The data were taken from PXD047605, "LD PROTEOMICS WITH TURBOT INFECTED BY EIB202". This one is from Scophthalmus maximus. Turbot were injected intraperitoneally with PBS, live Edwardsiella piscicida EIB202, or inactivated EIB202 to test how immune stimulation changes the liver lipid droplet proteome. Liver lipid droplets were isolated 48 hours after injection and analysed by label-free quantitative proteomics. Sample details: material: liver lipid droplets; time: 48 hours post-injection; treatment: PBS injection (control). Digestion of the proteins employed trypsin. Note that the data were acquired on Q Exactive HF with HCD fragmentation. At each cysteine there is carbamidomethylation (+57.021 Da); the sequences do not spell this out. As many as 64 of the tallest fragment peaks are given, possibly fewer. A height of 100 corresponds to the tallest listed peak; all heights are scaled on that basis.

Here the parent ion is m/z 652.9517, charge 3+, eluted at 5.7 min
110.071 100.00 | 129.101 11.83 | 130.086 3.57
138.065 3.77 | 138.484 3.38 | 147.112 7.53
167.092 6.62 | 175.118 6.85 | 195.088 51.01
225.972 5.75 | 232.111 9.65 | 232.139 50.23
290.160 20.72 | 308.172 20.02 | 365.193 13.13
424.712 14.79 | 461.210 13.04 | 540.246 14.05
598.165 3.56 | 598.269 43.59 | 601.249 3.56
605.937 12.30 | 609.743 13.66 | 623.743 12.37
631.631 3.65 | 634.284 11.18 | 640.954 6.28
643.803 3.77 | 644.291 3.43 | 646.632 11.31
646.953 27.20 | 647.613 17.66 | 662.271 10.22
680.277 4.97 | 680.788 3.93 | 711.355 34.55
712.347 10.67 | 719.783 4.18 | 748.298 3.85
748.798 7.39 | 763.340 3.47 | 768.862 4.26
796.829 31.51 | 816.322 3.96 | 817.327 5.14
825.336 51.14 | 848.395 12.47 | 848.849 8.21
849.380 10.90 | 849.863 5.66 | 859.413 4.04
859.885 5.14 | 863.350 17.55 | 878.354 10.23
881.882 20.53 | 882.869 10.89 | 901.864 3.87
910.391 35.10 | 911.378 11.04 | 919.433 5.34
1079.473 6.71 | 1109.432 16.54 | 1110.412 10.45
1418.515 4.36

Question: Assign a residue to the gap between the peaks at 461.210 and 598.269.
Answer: Observed difference: 137.059. Matching residue: histidine (H). Residue mass: 137.059.

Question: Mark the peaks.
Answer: 110.071 (imm H), 167.092 (a2), 175.118 (y1), 195.088 (b2), 232.139 (y2), 290.160 (b3-H2O), 308.172 (b3), 365.193 (b4), 424.712 (y7²⁺), 461.210 (y4), 540.246 (y9²⁺), 598.269 (y5), 623.743 (b12²⁺), 634.284 (b7), 646.953 (precursor-H2O³⁺), 662.271 (y11²⁺), 711.355 (y6), 719.783 (y12²⁺), 748.298 (y13²⁺), 763.340 (b8), 796.829 (y14²⁺), 816.322 (y15-H2O²⁺), 825.336 (y15²⁺), 863.350 (b16²⁺), 878.354 (b9), 881.882 (y16²⁺), 882.869 (b17-H2O²⁺), 901.864 (y17-NH3²⁺), 910.391 (y17²⁺), 919.433 (y8), 1079.473 (y9), 1109.432 (b11)

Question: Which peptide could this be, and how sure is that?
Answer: HGLGPGDEDCAHLHNDGR - secure